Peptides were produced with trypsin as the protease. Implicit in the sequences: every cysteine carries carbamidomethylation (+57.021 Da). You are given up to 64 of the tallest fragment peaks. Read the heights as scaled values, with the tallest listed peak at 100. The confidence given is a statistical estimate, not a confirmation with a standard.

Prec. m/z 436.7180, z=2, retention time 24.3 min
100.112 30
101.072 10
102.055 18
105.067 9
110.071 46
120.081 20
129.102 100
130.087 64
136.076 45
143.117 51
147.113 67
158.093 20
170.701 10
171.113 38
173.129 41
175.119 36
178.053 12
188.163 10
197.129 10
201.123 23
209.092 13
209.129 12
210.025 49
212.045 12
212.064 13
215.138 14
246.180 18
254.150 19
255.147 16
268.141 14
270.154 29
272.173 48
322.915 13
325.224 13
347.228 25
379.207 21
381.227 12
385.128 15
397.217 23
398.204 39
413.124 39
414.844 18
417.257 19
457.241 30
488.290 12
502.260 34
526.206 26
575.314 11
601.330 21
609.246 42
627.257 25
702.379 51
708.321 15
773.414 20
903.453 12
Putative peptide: (fo)-SCHITVK, 0.85
Formula: C36H61N11O12S | Error: -0.8 ppm | Share of listed intensity explained: 34% | Cleavages seen: 5 of 6 | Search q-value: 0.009 | Neutral mass: 871.421 Da | Order not fixed by the main ion series: C2-H3
Explained peaks:
100.112 30 ?
101.072 10 ?
102.055 18 ?
105.067 9 ?
110.071 46 immonium H
120.081 20 ?
129.102 100 y1-H2O
130.087 64 y1-NH3
136.076 45 ?
143.117 51 ?
147.113 67 y1
158.093 20 ?
170.701 10 ?
171.113 38 ?
173.129 41 ?
175.119 36 ?
178.053 12 ?
188.163 10 ?
197.129 10 ?
201.123 23 ?
209.092 13 ?
209.129 12 ?
210.025 49 ?
212.045 12 ?
212.064 13 ?
215.138 14 ?
246.180 18 y2
254.150 19 ?
255.147 16 ?
268.141 14 ?
270.154 29 ?
272.173 48 ?
322.915 13 ?
325.224 13 ?
347.228 25 y3
379.207 21 y6++
381.227 12 ?
385.128 15 a3
397.217 23 ?
398.204 39 ?
413.124 39 b3
414.844 18 ?
417.257 19 ?
457.241 30 ?
488.290 12 ?
502.260 34 ?
526.206 26 b4
575.314 11 ?
601.330 21 ?
609.246 42 b5-H2O
627.257 25 b5
702.379 51 ?
708.321 15 b6-H2O
773.414 20 ?
903.453 12 ?